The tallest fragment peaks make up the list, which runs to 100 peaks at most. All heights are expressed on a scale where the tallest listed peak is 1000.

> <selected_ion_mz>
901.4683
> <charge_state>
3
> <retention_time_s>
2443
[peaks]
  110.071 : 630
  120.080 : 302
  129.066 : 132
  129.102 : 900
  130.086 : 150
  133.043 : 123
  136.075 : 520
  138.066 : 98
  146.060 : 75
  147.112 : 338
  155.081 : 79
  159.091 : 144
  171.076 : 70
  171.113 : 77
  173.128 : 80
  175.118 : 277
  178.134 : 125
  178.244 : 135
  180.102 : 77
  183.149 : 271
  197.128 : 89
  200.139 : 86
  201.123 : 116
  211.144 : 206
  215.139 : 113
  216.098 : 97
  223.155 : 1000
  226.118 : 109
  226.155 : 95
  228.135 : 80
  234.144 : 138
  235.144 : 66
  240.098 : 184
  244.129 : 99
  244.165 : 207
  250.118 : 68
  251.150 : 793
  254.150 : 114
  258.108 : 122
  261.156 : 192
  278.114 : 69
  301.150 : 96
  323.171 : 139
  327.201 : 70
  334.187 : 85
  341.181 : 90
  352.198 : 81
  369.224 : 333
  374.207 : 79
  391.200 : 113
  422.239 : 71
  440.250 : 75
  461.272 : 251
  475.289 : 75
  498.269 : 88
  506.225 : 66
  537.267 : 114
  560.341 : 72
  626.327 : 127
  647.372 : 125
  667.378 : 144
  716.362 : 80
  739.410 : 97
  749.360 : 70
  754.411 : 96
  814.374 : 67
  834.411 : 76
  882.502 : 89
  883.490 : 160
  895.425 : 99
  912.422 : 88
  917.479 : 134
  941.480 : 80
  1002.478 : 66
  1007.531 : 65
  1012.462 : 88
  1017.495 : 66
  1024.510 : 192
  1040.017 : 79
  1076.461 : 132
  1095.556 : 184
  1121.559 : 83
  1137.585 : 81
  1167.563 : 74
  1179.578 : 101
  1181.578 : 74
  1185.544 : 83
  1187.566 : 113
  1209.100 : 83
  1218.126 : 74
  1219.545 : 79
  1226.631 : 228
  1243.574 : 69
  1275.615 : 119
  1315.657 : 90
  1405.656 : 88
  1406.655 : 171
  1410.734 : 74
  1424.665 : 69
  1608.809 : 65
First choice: HLPIYNLDKNNDKISFEWTINK, 0.90
Modifications: none | Formula: C124H188N32O36 | Calculated mass: 2701.3864 Da | Share of listed intensity explained: 43% | Bond coverage: 9 of 21 | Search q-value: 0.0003
Ions assigned: immonium H 110.071, immonium F 120.080, y1-H2O 129.102, y1-NH3 130.086, immonium Y 136.075, y1 147.112, immonium W 159.091, a2 223.155, y2-NH3 244.129, b2 251.150, y2 261.156, internal-PIY 374.207, internal-IYN 391.200, y4 475.289, internal-YNLD 506.225, internal-PIYNLD 716.362, y8 1024.510, y17++ 1040.017, y18++ 1121.559, y9 1137.585, y20-NH3++ 1218.126, y20++ 1226.631, y13 1608.809

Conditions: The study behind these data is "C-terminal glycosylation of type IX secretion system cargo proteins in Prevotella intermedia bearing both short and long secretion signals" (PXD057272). Organism(s): Prevotella intermedia ATCC 25611 = DSM 20706. Sample details: strain: ATCC 25611; medium: brain-heart infusion and tryptic soy broth with hemin, vitamin K and cysteine; time: 24 h growth. The proteins were cleaved with trypsin. For these measurements the instrument was Orbitrap Fusion Lumos.